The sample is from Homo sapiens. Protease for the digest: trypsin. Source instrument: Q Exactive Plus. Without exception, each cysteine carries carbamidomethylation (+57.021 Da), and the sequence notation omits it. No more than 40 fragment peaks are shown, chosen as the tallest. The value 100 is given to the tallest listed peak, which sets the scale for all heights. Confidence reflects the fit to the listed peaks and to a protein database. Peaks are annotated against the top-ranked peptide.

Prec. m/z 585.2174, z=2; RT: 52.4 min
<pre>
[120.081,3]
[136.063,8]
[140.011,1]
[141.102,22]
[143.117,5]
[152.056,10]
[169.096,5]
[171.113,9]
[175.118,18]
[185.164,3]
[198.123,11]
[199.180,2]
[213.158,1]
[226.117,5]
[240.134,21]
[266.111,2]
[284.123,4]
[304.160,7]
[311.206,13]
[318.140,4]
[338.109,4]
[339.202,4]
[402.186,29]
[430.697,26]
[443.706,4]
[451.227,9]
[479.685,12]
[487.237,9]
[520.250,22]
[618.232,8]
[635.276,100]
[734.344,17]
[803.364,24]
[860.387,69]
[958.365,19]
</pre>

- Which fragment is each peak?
  120.081 → Imm-F
143.117 → a2
171.113 → b2
175.118 → y1
240.134 → b3-H3PO4
304.160 → y2
318.140 → y5-H3PO4++
338.109 → b3
339.202 → b4-H3PO4
451.227 → y3
479.685 → y8-H3PO4++
520.250 → y4-H3PO4
618.232 → y4
635.276 → y5-H3PO4
734.344 → y6-H3PO4
958.365 → y8-H3PO4

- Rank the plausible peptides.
  LGS[Phospho]VDS[Phospho]FER
Assignment confidence: near certain
Alternative assignments: n/a

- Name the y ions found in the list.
  y1, y2, y3 and y4.

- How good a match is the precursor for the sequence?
  The m/z calculates to 585.2174, so the error is 0.0 ppm.